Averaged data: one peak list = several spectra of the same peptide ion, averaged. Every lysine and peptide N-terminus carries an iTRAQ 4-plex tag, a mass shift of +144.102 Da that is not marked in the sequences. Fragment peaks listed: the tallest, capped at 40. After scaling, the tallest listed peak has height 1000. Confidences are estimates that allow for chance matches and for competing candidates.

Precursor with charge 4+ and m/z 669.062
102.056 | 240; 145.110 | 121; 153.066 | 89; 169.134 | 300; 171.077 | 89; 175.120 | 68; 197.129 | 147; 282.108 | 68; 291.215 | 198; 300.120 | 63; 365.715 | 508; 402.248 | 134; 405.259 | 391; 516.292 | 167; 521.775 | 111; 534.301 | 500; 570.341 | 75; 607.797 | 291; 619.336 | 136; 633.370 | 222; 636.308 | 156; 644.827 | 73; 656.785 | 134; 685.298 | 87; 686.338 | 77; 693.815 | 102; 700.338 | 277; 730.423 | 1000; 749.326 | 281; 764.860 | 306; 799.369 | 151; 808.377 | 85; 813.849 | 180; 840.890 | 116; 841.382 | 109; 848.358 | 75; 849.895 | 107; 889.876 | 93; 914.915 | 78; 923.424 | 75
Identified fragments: y1+ +K = 291.215; y2+ +N = 405.259; y3+ +E = 534.301; y4+ +V = 633.370; y5+ +P = 730.423; y5++ = 365.715; b3+ +GTV = 402.248; b11++ = 656.785; b12++ +G = 685.298; b13++ +Q = 749.326; b14++ +E = 813.849; y3-H2O+ = 516.292; b9-H3PO4++ = 521.775; b11-H3PO4++ = 607.797; b12-H3PO4++ = 636.308; b13-H3PO4++ = 700.338; b14-H3PO4++ = 764.860; b15-H3PO4++ = 808.377; b15-H2O++ = 848.358; b17-H3PO4++ = 923.424; int PV-CO = 169.134; int PV = 197.129; E immonium = 102.056; whole tag = 145.110
Proposed sequence: GTVTGERQS(ph)GDGQESTEPVENK - uncertain, 55% / GTVT(ph)GERQSGDGQESTEPVENK - uncertain, 45%
Protein match: Protein CASC3 (Casc3, Q8K3W3)
Protein positions: 137-158

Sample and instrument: This sample is of Mus musculus origin. Precursor fragmentation: HCD.